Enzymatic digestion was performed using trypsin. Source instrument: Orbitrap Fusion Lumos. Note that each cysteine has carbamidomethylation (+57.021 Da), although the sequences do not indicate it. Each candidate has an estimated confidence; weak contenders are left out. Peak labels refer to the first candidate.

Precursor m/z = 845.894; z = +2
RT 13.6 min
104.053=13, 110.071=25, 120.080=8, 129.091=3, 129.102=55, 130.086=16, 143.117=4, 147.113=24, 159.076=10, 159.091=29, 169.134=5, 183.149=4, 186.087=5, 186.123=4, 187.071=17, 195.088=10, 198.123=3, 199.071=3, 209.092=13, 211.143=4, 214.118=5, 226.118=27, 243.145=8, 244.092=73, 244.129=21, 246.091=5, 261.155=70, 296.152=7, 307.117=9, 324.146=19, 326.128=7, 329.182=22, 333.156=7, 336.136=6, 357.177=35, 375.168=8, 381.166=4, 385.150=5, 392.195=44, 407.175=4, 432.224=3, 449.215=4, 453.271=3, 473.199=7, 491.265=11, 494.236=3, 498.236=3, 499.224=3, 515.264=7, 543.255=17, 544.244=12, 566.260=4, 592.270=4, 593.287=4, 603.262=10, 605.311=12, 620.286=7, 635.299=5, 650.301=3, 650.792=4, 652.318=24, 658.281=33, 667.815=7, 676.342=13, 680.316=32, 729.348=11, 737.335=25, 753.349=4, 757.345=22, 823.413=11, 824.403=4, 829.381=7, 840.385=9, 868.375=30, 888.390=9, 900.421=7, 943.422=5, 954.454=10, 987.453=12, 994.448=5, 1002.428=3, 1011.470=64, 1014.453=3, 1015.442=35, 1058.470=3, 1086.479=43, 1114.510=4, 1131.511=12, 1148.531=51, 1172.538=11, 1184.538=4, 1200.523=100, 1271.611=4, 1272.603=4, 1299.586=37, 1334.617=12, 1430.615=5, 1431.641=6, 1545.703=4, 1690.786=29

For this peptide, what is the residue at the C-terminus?
Lysine [K].

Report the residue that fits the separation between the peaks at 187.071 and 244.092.
Peak-to-peak difference 57.021; matches glycine (G), residue mass 57.021.

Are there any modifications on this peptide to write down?
No modification to report.

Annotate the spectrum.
{"y1 +K": 147.113, "y2 +N": 261.155, "y3 +M": 392.195, "y4 +V": 491.265, "y5 +N": 605.311, "y6 +A": 676.342, "y7 +F": 823.413, "y8 +M": 954.454, "y9 +G": 1011.470, "y10 +H": 1148.531, "y11 +W": 1334.617, "y11^2": 667.815, "b2 +DA": 187.071, "b3 +G": 244.092, "b4 +L": 357.177, "b5 +W": 543.255, "b6 +H": 680.316, "b7 +G": 737.335, "b8 +M": 868.375, "b9 +F": 1015.442, "b10 +A": 1086.479, "b11 +N": 1200.523, "b12 +V": 1299.586, "b12^2": 650.301, "y1-H2O": 129.102, "y1-NH3": 130.086, "y2-H2O": 243.145, "y2-NH3": 244.129, "y3-NH3": 375.168, "y9-NH3": 994.448, "y10-NH3": 1131.511, "y10-NH3^2": 566.260, "b9-H2O^2": 499.224, "a2": 159.076, "a4": 329.182, "a5": 515.264, "a6": 652.318, "a8": 840.385, "a9": 987.453, "precursor": 1690.786, "int AN": 186.087, "int NV-CO": 186.123, "int HG": 195.088, "int NV": 214.118, "int MN": 246.091, "int WH-CO": 296.152, "int WH": 324.146, "int HGM": 326.128, "int FAN": 333.156, "int GMF": 336.136, "int WHG": 381.166, "int GMFA": 407.175, "int FANV": 432.224, "int HGMF": 473.199, "immonium M": 104.053, "immonium H": 110.071, "immonium F": 120.080, "immonium W": 159.091}

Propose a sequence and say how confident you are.
1) DAGLWHGMFANVMNK (99%)

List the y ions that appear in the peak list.
y1, y2, y3, y4, y5, y6, y7, y8, y9, y10 and y11.

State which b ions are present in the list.
b2, b3, b4, b5, b6, b7, b8, b9, b10, b11 and b12.